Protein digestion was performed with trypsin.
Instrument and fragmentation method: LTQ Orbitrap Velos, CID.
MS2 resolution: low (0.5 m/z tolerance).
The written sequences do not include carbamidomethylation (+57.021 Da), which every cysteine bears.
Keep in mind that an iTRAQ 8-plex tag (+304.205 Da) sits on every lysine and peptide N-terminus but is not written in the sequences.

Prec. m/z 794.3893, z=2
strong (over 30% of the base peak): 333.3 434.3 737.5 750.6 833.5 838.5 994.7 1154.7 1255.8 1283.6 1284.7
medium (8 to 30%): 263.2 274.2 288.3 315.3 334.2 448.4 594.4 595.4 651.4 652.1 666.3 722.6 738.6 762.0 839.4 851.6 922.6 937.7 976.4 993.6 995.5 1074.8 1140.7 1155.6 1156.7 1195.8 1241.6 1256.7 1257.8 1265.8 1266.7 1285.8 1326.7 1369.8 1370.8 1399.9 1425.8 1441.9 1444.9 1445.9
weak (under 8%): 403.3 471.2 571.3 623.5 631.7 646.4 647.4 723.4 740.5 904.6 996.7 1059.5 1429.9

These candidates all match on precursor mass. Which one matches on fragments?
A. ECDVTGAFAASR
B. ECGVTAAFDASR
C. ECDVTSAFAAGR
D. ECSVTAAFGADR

B = ECGVTAAFDASR.

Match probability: 0.99
Ions assigned:
* 333.3 = y3
* 448.4 = y4
* 595.4 = y5
* 666.3 = y6
* 737.5 = y7
* 838.5 = y8
* 937.7 = y9
* 994.7 = y10
* 1154.7 = y11
* 434.3 = b1
* 594.4 = b2
* 651.4 = b3
* 750.6 = b4
* 851.6 = b5
* 922.6 = b6
* 993.6 = b7
* 1140.7 = b8
* 1255.8 = b9
* 1326.7 = b10
* 315.3 = y3-18
* 833.5 = b5-18
* 904.6 = b6-18
* 623.5 = a3
* 722.6 = a4
* 738.6 = y7 isotope
* 839.4 = y8 isotope
* 995.5 = y10 isotope
* 1155.6 = y11 isotope
* 1256.7 = b9 isotope